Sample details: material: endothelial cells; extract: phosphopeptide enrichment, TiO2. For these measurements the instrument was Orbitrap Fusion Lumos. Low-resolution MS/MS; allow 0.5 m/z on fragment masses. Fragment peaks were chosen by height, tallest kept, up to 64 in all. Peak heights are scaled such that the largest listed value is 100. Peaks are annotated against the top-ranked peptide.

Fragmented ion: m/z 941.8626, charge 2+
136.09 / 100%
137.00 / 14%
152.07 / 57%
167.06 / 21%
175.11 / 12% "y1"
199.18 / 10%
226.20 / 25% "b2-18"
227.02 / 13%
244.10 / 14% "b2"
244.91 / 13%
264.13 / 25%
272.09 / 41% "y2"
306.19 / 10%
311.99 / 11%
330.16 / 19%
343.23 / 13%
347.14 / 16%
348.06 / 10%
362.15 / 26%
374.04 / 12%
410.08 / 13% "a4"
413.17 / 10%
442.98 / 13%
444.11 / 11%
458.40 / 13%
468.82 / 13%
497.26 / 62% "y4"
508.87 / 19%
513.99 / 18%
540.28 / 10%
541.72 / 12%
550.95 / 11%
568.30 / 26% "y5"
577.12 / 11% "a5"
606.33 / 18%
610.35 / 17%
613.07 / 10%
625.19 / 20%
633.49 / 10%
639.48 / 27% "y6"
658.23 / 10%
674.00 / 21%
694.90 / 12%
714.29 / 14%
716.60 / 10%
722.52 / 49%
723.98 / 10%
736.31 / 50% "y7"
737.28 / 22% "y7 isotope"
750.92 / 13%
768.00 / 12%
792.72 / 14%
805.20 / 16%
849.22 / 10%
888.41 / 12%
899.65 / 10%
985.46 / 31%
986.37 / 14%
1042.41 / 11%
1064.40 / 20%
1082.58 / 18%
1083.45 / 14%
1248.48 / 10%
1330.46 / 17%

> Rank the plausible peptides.
ENPPS(+79.97)PPT(+79.97)S(+79.97)PAAPQPR (prob. 0.99)

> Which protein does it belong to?
Swi5-dependent recombination DNA repair protein 1 homolog (Sfr1, Q8BP27), residues 63 to 78.